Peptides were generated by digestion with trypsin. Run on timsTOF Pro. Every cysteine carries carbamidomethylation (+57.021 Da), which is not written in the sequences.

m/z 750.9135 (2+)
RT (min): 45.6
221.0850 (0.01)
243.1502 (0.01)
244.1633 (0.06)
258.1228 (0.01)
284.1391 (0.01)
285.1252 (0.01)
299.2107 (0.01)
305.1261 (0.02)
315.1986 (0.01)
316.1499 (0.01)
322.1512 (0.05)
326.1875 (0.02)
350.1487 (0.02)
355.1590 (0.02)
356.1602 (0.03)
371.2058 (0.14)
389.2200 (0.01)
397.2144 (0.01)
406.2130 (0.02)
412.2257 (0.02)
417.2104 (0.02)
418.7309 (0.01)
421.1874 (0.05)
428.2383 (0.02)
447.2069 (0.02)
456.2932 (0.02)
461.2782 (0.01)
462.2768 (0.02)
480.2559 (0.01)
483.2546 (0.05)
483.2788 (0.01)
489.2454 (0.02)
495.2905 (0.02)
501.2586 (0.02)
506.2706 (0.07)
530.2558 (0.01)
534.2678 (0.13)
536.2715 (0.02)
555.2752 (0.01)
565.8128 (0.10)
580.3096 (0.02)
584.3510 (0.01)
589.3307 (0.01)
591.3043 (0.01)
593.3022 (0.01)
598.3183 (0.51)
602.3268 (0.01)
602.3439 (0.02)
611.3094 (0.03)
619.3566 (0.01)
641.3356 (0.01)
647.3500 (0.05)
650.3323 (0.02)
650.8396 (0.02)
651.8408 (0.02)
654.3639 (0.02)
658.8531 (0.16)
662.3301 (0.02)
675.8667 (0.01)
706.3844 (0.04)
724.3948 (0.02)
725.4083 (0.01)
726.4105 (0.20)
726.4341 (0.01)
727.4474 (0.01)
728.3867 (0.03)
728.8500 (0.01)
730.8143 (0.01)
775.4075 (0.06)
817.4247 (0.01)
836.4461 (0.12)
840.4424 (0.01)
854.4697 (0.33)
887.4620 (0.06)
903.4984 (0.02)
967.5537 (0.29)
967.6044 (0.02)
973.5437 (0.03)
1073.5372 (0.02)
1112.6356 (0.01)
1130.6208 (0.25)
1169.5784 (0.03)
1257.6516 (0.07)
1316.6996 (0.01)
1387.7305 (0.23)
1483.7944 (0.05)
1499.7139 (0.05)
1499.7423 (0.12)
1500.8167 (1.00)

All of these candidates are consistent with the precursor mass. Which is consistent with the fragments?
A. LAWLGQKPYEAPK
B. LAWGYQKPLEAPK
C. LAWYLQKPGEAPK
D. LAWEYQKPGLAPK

C fits best. Matched ions (b and y): 9 for A, 10 for B, 18 for C and 10 for D.

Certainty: firm
Ions assigned: y(2) 244.1633 | int AW 258.1228 | y(3) 315.1986 | int WY-CO 322.1512 | int WY 350.1487 | int PGEA 355.1590 | b(3) 371.2058 | y(8)-H2O++ 418.7309 | int AWY 421.1874 | y(5)-H2O 483.2546 | y(5) 501.2586 | a(4) 506.2706 | b(4) 534.2678 | y(10)++ 565.8128 | y(6)-H2O 580.3096 | y(6) 598.3183 | a(5) 619.3566 | b(5) 647.3500 | y(11)-NH3++ 650.3323 | y(11)-NH3++ isotope 650.8396 | y(11)++ 658.8531 | y(7) 726.4105 | b(6) 775.4075 | y(8)-H2O 836.4461 | y(8) 854.4697 | b(7) 903.4984 | y(9) 967.5537 | y(10) 1130.6208 | b(10)-NH3 1169.5784 | b(11) 1257.6516 | y(11) 1316.6996 | y(12) 1387.7305 | precursor 1500.8167